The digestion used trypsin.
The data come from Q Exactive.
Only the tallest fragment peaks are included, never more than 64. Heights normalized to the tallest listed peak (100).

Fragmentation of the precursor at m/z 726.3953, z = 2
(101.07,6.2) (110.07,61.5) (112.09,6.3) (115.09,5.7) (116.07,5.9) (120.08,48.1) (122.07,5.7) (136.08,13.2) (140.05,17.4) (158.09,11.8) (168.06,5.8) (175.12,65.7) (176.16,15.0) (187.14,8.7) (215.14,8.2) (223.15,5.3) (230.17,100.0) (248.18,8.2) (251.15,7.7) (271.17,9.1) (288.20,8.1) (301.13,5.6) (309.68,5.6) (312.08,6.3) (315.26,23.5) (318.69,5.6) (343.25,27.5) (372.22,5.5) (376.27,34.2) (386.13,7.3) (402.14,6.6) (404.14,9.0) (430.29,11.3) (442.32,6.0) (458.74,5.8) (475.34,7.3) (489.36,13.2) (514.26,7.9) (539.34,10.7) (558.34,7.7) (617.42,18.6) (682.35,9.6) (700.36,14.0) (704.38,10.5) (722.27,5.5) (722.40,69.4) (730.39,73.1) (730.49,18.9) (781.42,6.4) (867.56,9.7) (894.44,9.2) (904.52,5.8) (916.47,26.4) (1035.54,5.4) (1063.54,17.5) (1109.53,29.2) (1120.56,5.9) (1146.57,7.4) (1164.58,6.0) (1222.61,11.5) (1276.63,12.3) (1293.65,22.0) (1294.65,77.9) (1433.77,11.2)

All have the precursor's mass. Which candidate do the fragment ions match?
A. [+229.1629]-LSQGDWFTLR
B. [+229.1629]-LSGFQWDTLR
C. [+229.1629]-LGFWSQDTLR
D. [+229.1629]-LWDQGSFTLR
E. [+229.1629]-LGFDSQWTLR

Choose A, [+229.1629]-LSQGDWFTLR. Matched b and y ions: 12 for A, 7 for B, 6 for C, 7 for D and 6 for E.

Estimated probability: 0.99
Fragment annotation: [(175.12, "y1"), (288.20, "y2"), (722.40, "y5"), (894.44, "y7"), (1109.53, "y9"), (343.25, "b1"), (430.29, "b2"), (558.34, "b3"), (730.39, "b5"), (916.47, "b6"), (1063.54, "b7"), (1164.58, "b8"), (158.09, "y1-NH3"), (271.17, "y2-NH3"), (372.22, "y3-NH3"), (704.38, "y5-H2O"), (1146.57, "b8-H2O"), (315.26, "a1"), (1035.54, "a7"), (187.14, "int(TL-CO)"), (215.14, "int(TL)"), (101.07, "Imm-Q"), (112.09, "Imm-R-NH3"), (120.08, "Imm-F"), (230.17, "cleaved tag")]